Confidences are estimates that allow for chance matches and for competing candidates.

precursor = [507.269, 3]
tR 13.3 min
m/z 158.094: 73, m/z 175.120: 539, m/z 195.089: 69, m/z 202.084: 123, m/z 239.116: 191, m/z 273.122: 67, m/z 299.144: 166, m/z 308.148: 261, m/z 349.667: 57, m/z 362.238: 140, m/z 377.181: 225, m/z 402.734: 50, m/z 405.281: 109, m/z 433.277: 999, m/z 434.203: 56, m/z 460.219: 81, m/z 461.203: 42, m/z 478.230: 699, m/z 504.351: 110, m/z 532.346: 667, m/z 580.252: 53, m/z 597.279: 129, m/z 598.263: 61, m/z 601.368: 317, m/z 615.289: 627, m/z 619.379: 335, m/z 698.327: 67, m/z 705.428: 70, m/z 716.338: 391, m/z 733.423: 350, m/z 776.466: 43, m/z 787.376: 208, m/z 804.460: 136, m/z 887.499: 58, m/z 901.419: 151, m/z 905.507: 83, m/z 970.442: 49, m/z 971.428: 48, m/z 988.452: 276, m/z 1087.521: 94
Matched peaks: [(175.120, "y1"), (377.181, "y3"), (478.230, "y4"), (615.289, "y5"), (308.148, "y5++"), (716.338, "y6"), (787.376, "y7"), (901.419, "y8"), (988.452, "y9"), (1087.521, "y10"), (362.238, "b1"), (433.277, "b2"), (532.346, "b3"), (619.379, "b4"), (733.423, "b5"), (804.460, "b6"), (905.507, "b7"), (158.094, "y1-NH3"), (273.122, "y2-NH3"), (460.219, "y4-H2O"), (461.203, "y4-NH3"), (597.279, "y5-H2O"), (598.263, "y5-NH3"), (299.144, "y5-H2O++"), (698.327, "y6-H2O"), (349.667, "y6-H2O++"), (970.442, "y9-H2O"), (971.428, "y9-NH3"), (601.368, "b4-H2O"), (887.499, "b7-H2O"), (405.281, "a2"), (504.351, "a3"), (705.428, "a5"), (776.466, "a6"), (202.084, "int. SN"), (239.116, "int. TH")]
Potential peptides:
- [TMTpro]-GAVSNATHTSDR | confident, 99%
Modified residues: a TMTpro tag on the N-terminus | Explained intensity: 97% | Bond coverage: 10 of 11 | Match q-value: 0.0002 | From protein: Breast cancer anti-estrogen resistance protein 1 (Bcar1, Q61140) | Species: Mus musculus

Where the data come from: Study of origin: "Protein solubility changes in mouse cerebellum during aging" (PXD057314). The specimen is from Mus musculus. Enzyme used for proteolysis: trypsin. Fragment spectra were generated by HCD and measured on Orbitrap Exploris 480.